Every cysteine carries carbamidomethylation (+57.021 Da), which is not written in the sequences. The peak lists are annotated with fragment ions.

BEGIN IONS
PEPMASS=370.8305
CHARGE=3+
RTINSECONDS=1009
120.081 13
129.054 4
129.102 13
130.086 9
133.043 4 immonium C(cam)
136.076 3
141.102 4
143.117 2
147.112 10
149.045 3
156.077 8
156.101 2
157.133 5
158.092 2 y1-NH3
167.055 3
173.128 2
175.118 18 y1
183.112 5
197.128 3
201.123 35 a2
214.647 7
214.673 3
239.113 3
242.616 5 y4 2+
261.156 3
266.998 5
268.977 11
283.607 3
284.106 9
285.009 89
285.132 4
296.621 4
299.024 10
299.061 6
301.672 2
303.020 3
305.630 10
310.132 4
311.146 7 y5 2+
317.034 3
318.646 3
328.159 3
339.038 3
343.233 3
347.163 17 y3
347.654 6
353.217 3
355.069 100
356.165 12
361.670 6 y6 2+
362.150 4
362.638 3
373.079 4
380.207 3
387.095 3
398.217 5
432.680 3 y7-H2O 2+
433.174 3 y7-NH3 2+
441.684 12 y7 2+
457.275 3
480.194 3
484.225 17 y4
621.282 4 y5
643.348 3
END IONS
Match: DLCTHHGDR
Certainty: 0.99
Monoisotopic mass: 1109.4672 Da; Precursor mass error: +2.2 ppm; Matched intensity: 24%; Bonds covered: 6 of 8; Neutral mass: 1109.470 Da; Residues the ladder does not order: D1-L2, G7-D8

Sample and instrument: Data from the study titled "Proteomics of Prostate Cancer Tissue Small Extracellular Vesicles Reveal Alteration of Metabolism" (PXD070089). Sample origin: Mus musculus. The sample: material: prostate tissue small extracellular vesicles; extract: ultracentrifugation with iodixanol density cushion. The proteins underwent trypsin digestion. Mass spectrometer Q Exactive HF, fragmentation HCD.